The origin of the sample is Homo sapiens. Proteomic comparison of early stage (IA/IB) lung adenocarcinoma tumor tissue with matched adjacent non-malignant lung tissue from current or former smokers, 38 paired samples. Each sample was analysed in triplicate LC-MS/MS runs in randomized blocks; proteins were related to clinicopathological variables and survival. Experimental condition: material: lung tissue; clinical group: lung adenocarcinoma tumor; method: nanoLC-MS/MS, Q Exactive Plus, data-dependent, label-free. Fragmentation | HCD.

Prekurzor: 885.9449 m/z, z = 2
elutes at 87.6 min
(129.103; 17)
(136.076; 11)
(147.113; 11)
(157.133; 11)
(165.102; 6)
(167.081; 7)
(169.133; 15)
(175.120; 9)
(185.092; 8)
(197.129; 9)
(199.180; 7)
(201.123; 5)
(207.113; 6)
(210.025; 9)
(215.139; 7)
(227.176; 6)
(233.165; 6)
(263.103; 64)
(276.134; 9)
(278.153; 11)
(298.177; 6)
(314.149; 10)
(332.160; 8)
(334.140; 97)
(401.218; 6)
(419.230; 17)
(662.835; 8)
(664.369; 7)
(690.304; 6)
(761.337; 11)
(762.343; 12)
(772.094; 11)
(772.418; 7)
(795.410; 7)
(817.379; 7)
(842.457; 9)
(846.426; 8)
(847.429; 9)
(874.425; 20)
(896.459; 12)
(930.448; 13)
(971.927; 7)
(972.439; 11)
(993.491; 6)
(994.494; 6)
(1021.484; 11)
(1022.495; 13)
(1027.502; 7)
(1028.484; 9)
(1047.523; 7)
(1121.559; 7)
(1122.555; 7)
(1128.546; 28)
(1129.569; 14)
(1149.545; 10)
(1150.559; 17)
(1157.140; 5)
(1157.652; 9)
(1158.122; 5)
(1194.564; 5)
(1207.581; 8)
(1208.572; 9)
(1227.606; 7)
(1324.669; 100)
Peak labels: 147.113 -> y1; 278.153 -> y2; 664.369 -> y6; 795.410 -> y7; 896.459 -> y8; 1027.502 -> y9; 1128.546 -> y10; 1227.606 -> y11; 1324.669 -> y12; 662.835 -> y12++; 263.103 -> b2; 334.140 -> b3; 1194.564 -> b11; 129.103 -> y1-H2O; 169.133 -> PV-CO internal; 197.129 -> PV internal; 201.123 -> VT internal; 298.177 -> PVT internal
What it could be:
1. FDAIPVTMTMSSIVMK (prob. 99%)
Modified residues: none
Calculated mass: 1769.8766 Da
Precursor error: -0.8 ppm
Matched intensity: 50%
Protein's organism: Homo sapiens
Measured neutral mass: 1769.875 Da